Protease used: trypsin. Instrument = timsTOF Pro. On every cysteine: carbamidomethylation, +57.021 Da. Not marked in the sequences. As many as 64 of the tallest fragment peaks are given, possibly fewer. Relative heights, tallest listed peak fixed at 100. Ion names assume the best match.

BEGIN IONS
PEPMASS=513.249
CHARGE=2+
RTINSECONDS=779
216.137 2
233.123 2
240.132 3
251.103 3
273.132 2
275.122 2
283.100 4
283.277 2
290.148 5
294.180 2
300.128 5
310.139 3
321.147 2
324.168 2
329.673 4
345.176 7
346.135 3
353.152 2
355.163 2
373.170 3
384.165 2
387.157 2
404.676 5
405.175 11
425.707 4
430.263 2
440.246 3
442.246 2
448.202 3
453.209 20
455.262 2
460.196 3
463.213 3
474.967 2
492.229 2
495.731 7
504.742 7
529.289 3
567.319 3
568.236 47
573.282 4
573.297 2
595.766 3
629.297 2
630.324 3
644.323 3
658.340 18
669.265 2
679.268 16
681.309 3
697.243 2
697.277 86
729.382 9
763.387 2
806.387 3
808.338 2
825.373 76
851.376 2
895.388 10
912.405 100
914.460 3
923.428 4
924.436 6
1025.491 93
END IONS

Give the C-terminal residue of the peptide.
Arginine (R)

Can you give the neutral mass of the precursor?
In daltons, 1024.483, from (m/z − 1.00728) × 2.

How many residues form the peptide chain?
Residue count: 8.

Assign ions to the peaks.
290.148 -> y2 +DR, 453.209 -> y3 +Y, 568.236 -> y4 +D, 697.277 -> y5 +E, 825.373 -> y6 +K, 912.405 -> y7 +S, 573.282 -> b5, 851.376 -> b7 +YD, 679.268 -> y5-H2O, 404.676 -> y6-NH3^2, 440.246 -> b4-H2O, 1025.491 -> precursor, 345.176 -> internal SKE, 355.163 -> internal KED-H2O, 373.170 -> internal KED

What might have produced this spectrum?
LSKEDYDR (confidence 0.99)